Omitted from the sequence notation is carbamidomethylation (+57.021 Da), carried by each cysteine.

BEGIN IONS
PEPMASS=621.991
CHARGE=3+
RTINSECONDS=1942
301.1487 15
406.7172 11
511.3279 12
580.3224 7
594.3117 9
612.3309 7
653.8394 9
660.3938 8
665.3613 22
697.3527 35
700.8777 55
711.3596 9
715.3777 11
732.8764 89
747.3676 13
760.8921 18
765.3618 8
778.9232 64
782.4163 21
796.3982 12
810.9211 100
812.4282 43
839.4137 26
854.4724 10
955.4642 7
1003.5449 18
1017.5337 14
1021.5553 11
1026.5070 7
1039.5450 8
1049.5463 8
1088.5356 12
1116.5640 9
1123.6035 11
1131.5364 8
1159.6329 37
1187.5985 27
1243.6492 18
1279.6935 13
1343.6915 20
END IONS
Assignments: 1003.5449: y8; 1159.6329: y10; 580.3224: y10++; 653.8394: y11++; 697.3527: y12++; 732.8764: y13++; 782.4163: y14++; 810.9211: y15++; 301.1487: b4; 700.8777: y13-CH4SO++; 778.9232: y15-CH4SO++; 1131.5364: b12-NH3
Peptide: SGVGVASM[Oxidation]GVMRPELVMK
Conf.: good
PTMs: oxidation on M8
Bond coverage: 7 of 17
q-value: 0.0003
Observed mass: 1862.951 Da

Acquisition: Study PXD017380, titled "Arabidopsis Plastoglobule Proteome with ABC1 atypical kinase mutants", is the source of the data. Source species: Arabidopsis thaliana. Conditions of this sample: strain: Col-0; time: 2.5 weeks growth; medium: soil, 16 hour photoperiod. Proteins were cut into peptides with trypsin. MS/MS acquired on Q Exactive.